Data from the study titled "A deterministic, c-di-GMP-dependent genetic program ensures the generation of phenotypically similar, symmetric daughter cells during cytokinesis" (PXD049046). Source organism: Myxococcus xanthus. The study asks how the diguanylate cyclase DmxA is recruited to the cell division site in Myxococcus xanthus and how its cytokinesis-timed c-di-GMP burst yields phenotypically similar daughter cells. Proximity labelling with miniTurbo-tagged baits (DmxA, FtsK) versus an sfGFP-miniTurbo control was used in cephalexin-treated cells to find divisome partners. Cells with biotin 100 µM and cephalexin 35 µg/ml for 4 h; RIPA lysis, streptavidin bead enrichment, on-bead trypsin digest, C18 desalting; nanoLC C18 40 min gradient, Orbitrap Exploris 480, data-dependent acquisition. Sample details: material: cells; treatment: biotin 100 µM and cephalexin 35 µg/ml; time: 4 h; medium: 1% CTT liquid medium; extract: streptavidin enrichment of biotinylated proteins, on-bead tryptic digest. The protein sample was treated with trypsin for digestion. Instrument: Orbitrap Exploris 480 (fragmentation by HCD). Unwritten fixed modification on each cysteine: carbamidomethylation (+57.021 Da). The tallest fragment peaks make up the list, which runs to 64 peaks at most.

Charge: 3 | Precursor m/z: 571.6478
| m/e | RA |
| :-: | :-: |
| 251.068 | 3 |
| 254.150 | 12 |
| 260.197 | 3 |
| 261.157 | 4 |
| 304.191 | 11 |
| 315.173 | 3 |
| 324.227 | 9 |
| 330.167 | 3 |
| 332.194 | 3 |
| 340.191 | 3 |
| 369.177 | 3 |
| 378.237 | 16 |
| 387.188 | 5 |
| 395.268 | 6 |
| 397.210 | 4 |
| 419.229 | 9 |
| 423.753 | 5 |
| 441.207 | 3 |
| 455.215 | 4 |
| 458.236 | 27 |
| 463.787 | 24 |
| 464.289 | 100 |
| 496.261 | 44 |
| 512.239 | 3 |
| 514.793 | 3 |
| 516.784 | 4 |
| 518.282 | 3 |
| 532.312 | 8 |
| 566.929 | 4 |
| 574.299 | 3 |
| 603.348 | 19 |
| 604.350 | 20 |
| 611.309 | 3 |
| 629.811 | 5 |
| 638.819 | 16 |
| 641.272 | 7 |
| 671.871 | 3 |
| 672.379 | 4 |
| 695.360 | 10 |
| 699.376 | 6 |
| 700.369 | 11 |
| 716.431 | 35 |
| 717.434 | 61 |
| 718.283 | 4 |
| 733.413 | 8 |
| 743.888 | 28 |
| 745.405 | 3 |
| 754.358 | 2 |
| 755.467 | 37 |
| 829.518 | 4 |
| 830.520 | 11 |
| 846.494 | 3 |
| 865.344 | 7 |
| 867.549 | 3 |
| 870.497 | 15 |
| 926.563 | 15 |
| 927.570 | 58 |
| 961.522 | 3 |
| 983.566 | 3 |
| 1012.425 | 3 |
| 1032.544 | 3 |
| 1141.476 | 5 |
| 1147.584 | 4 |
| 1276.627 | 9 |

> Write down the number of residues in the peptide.
15 residues in total.

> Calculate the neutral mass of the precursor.
Applying (m/z − 1.00728) × 3 yields 1711.922 Da.

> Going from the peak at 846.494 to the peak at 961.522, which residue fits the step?
Peak-to-peak difference 115.028; matches aspartate (D), residue mass 115.027.

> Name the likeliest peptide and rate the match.
#1 LLPIEDADISKELEK 0.99

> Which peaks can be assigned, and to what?
y4 (518.282), y6 (733.413), y7 (846.494), y7^2 (423.753), y8 (961.522), y9^2 (516.784), y10 (1147.584), y10^2 (574.299), y11 (1276.627), y11^2 (638.819), y12^2 (695.360), y13^2 (743.888), y13^3 (496.261), b3 (324.227), y11-18^2 (629.811)